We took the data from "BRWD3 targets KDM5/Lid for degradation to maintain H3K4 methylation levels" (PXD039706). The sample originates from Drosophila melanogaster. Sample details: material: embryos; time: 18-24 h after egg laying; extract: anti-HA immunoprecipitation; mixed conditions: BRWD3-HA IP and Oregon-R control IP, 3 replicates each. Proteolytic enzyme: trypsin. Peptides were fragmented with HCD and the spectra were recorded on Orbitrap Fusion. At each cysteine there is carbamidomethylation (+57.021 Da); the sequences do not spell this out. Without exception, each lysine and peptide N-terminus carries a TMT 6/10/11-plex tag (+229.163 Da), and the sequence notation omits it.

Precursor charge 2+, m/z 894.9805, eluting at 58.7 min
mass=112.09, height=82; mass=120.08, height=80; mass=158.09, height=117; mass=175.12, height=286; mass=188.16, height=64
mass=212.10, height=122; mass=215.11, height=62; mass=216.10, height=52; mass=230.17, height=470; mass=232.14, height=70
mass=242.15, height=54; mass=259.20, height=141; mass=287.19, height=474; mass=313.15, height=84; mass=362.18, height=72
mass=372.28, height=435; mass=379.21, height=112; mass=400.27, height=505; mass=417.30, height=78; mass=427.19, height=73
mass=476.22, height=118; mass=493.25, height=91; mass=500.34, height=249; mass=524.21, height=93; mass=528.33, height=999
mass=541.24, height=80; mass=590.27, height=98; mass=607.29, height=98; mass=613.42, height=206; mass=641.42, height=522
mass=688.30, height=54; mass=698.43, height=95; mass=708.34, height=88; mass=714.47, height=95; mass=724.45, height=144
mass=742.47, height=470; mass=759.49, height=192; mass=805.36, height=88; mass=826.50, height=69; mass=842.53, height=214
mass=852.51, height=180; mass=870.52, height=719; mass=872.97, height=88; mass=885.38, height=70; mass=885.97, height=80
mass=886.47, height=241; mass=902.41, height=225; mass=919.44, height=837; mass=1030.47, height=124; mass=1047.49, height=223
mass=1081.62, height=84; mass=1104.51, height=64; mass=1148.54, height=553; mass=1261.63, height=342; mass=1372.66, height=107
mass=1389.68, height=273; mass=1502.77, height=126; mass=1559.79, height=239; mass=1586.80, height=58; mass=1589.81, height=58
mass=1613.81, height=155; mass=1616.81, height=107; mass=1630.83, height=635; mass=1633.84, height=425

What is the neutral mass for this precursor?
1787.946 Da, obtained as 2 × (m/z − 1.00728).

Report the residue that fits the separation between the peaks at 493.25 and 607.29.
Gap: 114.04 | Match: asparagine (N) | Residue mass: 114.04

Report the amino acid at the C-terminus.
Arginine (R)

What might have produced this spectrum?
GLQLTQPNTNNFGR
ID confidence: 99%

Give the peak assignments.
112.09 is immonium R-NH3, 120.08 is immonium F, 158.09 is y1-NH3, 175.12 is y1, 212.10 is internal PN, 215.11 is y2-NH3, 216.10 is internal NT, 230.17 is tag ion, 232.14 is y2, 242.15 is internal LQ, 259.20 is a1, 287.19 is b1, 313.15 is internal PNT, 362.18 is y3-NH3, 372.28 is a2, 379.21 is y3, 400.27 is b2, 427.19 is internal PNTN, 476.22 is y4-NH3, 493.25 is y4, 500.34 is a3, 528.33 is b3, 541.24 is internal PNTNN, 590.27 is y5-NH3, 607.29 is y5, 613.42 is a4, 641.42 is b4, 688.30 is internal PNTNNF, 708.34 is y6, 714.47 is a5, 724.45 is b5-H2O, 742.47 is b5, 805.36 is y7-NH3, 842.53 is a6, 852.51 is b6-H2O, 870.52 is b6, 885.97 is precursor-H2O++, 886.47 is precursor-NH3++, 902.41 is y8-NH3, 919.44 is y8, 1030.47 is y9-NH3, 1047.49 is y9, 1081.62 is b8, 1148.54 is y10, 1261.63 is y11, 1372.66 is y12-NH3, 1389.68 is y12, 1502.77 is y13

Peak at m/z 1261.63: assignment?
m/z 1261.63 represents y11, namely the last 11 residues (LTQPNTNNFGR), charge 1+.

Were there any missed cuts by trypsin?
No site was missed.